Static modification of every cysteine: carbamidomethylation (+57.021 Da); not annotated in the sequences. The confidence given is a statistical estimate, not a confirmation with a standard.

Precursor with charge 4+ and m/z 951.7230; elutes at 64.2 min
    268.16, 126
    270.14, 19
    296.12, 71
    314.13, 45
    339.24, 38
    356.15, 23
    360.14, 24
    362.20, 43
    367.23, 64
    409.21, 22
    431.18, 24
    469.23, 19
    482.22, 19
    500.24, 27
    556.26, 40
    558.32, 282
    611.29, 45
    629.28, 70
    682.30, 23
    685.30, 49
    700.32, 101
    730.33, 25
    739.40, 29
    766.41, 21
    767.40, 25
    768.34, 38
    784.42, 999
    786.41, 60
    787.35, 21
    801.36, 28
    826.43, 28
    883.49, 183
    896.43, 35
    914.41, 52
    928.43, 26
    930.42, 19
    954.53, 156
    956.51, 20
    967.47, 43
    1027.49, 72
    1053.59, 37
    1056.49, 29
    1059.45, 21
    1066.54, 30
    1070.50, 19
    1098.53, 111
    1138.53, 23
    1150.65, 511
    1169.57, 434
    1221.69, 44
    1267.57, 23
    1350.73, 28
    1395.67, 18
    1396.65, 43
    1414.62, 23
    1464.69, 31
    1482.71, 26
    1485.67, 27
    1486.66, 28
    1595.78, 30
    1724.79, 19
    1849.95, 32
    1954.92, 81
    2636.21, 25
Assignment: VDESKPEEIAAPESIEETPATTEEAPVAVPEPVNTK [99%]
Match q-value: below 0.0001 | Protein: Uncharacterized protein (SMACR_03978, A0A8S9A0S3) | Protein positions: 198-233
Peak annotations: TPA internal at 270.14, PES-18 internal at 296.12, PES internal at 314.13, PEE internal at 356.15, EET internal at 360.14, y3 at 362.20, PVAV internal at 367.23, b4 at 431.18, PEEI internal at 469.23, PATTE internal at 500.24, PESIE internal at 556.26, y5 at 558.32, PATTEE internal at 629.28, PESIEE internal at 685.30, y7-18 at 766.41, b7-17 at 768.34, y7 at 784.42, y8 at 883.49, b8 at 914.41, y9 at 954.53, b9 at 1027.49, y10 at 1053.59, b10 at 1098.53, y11 at 1150.65, b11 at 1169.57, y12 at 1221.69, y13 at 1350.73, b13 at 1395.67, b14-18 at 1464.69, b15 at 1595.78, y18 at 1849.95, b18 at 1954.92, b25-18 at 2636.21

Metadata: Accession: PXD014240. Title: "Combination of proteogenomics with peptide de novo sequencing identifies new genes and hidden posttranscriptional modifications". The sample material stems from Sordaria macrospora. Sample details: strain: R19027 (wild type); genotype: wild type; genome: PRJNA391581; material: mycelium; time: 7 days; medium: BMM liquid medium; method: trypsin digestion, pH 8. The enzyme used for digestion was trypsin.